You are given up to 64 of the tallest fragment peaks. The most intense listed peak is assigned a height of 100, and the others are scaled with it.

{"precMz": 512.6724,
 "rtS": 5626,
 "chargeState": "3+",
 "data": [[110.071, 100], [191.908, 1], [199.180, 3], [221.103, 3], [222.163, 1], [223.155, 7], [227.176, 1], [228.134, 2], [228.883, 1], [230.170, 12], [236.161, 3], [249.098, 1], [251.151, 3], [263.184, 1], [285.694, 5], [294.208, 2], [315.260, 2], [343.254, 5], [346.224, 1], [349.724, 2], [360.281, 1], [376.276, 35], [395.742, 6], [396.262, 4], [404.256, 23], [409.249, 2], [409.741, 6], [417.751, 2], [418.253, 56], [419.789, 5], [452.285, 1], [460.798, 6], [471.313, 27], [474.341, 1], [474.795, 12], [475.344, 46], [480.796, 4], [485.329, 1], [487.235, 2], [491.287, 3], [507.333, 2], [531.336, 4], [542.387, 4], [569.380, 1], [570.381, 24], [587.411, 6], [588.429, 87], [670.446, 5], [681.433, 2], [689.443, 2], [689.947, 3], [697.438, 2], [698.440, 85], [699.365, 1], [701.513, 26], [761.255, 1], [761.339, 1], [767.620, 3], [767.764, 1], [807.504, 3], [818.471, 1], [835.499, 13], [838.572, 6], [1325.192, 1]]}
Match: (+229.16)-IQVQHILVK(+229.16)
Confidence: 0.99
Also possible: none
Error: -0.7 ppm | Protein: Foldase protein PrsA (prsA, A0AAX0K1Y8) | Measured neutral mass: 1534.995 Da
Assigned peaks:
| m/z | ion |
|---|---|
| 110.07 | imm H |
| 199.18 | internal IL-CO |
| 223.16 | internal HI-CO |
| 227.18 | internal IL |
| 228.13 | internal QV |
| 230.17 | intact tag |
| 251.15 | internal HI |
| 315.26 | a1+ |
| 343.25 | b1+ |
| 376.28 | y1+ |
| 409.25 | b5-H2O++ |
| 409.74 | b5-NH3++ |
| 418.25 | b5++ |
| 419.79 | y5++ |
| 471.31 | b2+ |
| 474.80 | b6++ |
| 475.34 | y2+ |
| 531.34 | b7++ |
| 542.39 | a3+ |
| 570.38 | b3+ |
| 588.43 | y3+ |
| 670.45 | a4+ |
| 698.44 | b4+ |
| 701.51 | y4+ |
| 807.50 | a5+ |
| 818.47 | b5-NH3+ |
| 835.50 | b5+ |
| 838.57 | y5+ |

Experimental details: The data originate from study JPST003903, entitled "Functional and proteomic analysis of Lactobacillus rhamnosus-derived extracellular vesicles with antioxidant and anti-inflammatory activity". The sample originates from Lacticaseibacillus rhamnosus. The sample: strain: BS-Pro-8 (KCTC 15876BP); material: bacterial vesicles (extracellular vesicles and cell-derived vesicles, pooled); method: TMT 6-plex, nano-LC C18, Orbitrap Exploris 480; tmt channels: extracellular vesicles and cell-derived vesicles. The digesting enzyme was trypsin. Fragmentation mode: HCD.